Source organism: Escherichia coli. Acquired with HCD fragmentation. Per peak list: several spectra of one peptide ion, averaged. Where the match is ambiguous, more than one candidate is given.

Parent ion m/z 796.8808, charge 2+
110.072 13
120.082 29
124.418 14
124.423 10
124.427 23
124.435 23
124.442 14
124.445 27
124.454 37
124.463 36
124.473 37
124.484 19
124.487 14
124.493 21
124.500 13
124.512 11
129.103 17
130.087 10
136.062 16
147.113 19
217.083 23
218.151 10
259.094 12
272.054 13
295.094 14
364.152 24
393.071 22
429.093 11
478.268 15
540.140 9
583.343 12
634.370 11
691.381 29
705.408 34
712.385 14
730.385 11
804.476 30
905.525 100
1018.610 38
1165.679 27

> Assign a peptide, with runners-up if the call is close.
- MS[+79.9663]EFITVARPYAK, 99%

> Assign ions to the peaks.
ion	m/z
y_1+	147.11
y_2+	218.15
y_4+	478.27
y_5+	634.37
y_6+	705.41
y_7+	804.48
y_8+	905.53
y_9+	1018.61
y_10+	1165.68
y_10++	583.34
y_1-H2O+	129.10
y_1-NH3+	130.09
immonium F	120.08